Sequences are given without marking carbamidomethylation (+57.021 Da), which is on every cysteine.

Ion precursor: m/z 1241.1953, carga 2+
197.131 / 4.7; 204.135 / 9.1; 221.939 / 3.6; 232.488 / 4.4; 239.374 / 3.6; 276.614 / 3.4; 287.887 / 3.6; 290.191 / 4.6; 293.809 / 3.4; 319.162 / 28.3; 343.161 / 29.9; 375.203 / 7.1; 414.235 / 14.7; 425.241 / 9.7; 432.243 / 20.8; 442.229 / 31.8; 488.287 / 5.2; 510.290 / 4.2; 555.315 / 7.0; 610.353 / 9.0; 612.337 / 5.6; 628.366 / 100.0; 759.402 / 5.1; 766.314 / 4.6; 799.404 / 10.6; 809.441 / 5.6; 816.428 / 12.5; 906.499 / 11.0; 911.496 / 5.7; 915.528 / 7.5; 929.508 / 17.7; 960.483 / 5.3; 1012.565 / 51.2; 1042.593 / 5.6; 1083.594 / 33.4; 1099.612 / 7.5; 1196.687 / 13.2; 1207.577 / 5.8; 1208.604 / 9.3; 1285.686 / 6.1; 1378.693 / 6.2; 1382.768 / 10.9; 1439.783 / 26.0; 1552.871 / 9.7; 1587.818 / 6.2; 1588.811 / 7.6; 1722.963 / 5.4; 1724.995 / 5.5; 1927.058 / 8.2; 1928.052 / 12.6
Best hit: DLNVIGFGLIGWLAPSSIPVIN(+0.98)GK, probability 99%
Theoretical neutral mass: 2480.3679 Da; Precursor error: +3.3 ppm; Share of listed intensity explained: 81%; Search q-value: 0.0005; Neutral mass: 2480.376 Da; Order taken from the database: D1-N3, S16-I18, P19-V20, G23-K24
Annotated peaks: 204.135 [y2], 319.162 [y3], 343.161 [b3], 375.203 [internal-IGFG], 414.235 [y4-H2O], 425.241 [internal-PVIN(+0.98)], 432.243 [y4], 442.229 [b4], 555.315 [b5], 612.337 [b6], 628.366 [y6], 759.402 [b7], 799.404 [b8-NH3], 816.428 [b8], 911.496 [b9-H2O], 915.528 [y9], 929.508 [b9], 1012.565 [y10], 1042.593 [b10], 1083.594 [y11], 1099.612 [b11], 1196.687 [y12], 1285.686 [b12], 1382.768 [y13], 1439.783 [y14], 1552.871 [y15], 1722.963 [y17], 1927.058 [y19], 1928.052 [y19 13C]

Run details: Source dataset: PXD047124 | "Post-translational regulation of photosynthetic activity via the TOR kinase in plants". Taxonomy: Nicotiana benthamiana. Agroinfiltrated leaves; biotin-labelled proteins enriched on streptavidin beads, or GFP-fusions immunoprecipitated with anti-GFP nanobody beads; on-bead or S-trap trypsin digestion; C18 nanoLC, Q Exactive Plus positive mode, top-10 DDA. Recorded for this sample: material: leaf; treatment: biotin labelling; time: 30 min; extract: streptavidin enrichment of biotinylated proteins. Proteolysis: trypsin. Fragmentation = HCD.